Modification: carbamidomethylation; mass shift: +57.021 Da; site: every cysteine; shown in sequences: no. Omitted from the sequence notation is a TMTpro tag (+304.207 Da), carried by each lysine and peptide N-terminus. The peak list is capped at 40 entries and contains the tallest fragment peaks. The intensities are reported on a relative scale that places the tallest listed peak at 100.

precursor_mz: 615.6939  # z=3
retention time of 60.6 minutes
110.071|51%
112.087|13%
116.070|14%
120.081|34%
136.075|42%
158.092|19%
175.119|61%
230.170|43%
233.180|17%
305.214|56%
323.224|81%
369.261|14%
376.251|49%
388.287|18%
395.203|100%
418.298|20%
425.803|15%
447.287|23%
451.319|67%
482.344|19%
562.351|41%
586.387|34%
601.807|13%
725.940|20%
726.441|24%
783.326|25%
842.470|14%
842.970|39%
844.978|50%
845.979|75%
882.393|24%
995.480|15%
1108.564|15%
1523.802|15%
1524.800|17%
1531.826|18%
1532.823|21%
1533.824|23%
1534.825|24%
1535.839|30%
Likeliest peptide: KLLVGSEDYGR
Probability: 99%
Mods: only the fixed ones
Elemental formula: C70[13C]14H139N17[15N]4O24
Calculated monoisotopic mass: 1844.0653 Da
Error: -2.9 ppm
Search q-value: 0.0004
Source protein: Spectrin alpha chain, non-erythrocytic 1 (SPTAN1, Q13813)
Position in protein: 1784-1794
Protein's organism: Homo sapiens
Observed mass: 1844.060 Da
Residues the ladder does not order: G5-D8, Y9-G10
Fragment annotation: imm. R-NH3 = 112.087, imm. Y = 136.075, y1-NH3 = 158.092, y1 = 175.119, intact tag = 305.214, b1^2 = 369.261, y3 = 395.203, b2^2 = 425.803, b3^2 = 482.344, b8^2 = 725.940, b8^2 isotope = 726.441, y7 = 783.326, y8 = 882.393, y9 = 995.480, y10 = 1108.564

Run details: The specimen is from Homo sapiens. Peptides were generated by digestion with trypsin. Fragmentation: HCD; instrument: Orbitrap Exploris 480.